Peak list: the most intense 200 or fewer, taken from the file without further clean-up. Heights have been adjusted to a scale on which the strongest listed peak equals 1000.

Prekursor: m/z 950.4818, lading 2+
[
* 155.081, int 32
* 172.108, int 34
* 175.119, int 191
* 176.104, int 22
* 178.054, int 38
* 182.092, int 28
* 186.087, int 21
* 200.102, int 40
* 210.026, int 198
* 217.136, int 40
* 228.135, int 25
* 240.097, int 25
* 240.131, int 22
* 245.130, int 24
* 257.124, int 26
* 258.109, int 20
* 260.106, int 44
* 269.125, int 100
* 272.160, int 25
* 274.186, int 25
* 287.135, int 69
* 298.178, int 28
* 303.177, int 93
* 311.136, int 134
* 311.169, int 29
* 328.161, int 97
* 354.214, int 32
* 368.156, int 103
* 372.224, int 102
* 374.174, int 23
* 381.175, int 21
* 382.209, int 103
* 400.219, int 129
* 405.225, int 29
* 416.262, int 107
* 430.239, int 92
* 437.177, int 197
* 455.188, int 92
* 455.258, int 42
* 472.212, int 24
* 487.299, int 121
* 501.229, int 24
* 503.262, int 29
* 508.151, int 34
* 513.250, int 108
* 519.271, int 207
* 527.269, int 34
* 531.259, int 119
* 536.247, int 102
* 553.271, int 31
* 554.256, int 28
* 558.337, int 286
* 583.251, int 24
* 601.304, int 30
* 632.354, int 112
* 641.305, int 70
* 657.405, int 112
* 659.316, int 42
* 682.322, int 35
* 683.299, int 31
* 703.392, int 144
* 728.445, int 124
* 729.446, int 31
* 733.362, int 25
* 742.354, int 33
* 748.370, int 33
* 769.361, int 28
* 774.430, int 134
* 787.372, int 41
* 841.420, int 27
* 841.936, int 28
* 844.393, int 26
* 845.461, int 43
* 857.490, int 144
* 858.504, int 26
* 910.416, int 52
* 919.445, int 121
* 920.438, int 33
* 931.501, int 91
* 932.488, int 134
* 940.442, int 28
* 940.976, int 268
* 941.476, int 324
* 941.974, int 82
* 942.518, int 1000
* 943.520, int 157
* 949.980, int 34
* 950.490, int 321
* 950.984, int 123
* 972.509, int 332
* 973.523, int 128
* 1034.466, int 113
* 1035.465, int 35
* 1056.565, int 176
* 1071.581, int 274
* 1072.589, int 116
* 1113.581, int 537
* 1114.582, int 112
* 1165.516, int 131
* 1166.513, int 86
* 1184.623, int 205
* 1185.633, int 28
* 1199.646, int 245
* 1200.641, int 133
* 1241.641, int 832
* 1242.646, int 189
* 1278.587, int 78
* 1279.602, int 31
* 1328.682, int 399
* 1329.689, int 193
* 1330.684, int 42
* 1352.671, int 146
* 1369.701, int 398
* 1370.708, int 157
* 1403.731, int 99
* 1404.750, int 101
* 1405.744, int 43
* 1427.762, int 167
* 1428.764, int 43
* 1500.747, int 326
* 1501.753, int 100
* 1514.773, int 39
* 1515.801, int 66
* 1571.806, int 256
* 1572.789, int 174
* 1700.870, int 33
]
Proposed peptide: GATGLMQGAGNPAAAINMVR - high
Mods: none | Mass error: +1.9 ppm | Precursor neutral mass: 1898.949 Da | Order not shown by the fragments: G1-G4
Annotated peaks: 175.12 is y1 | 274.19 is y2 | 405.23 is y3 | 519.27 is y4 | 632.35 is y5 | 703.39 is y6 | 774.43 is y7 | 845.46 is y8 | 942.52 is y9 | 1056.57 is y10 | 1113.58 is y11 | 1184.62 is y12 | 1241.64 is y13 | 1369.70 is y14 | 1500.75 is y15 | 287.14 is b4 | 400.22 is b5 | 531.26 is b6 | 659.32 is b7 | 787.37 is b9 | 844.39 is b10 | 1352.67 is y14-NH3 | 742.35 is y15-NH3 2+ | 269.13 is b4-H2O | 382.21 is b5-H2O | 513.25 is b6-H2O | 641.31 is b7-H2O | 769.36 is b9-H2O | 940.44 is b11-H2O | 372.22 is a5 | 503.26 is a6 | 186.09 is internal QG | 217.14 is internal LM-CO | 228.14 is internal IN | 245.13 is internal LM | 257.12 is internal QGA | 260.11 is internal MQ | 272.16 is internal TGL | 311.17 is internal PAAA | 943.52 is y9 M+1 | 1114.58 is y11 M+1 | 1185.63 is y12 M+1 | 1242.65 is y13 M+1 | 1370.71 is y14 M+1 | 1501.75 is y15 M+1

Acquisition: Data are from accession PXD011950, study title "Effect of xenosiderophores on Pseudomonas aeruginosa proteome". This sample is of Pseudomonas aeruginosa PAO1 origin. The sample: strain: PAO1; material: cell lysate; medium: iron-starvation medium. Proteins were digested with trypsin. These spectra were measured on Q Exactive.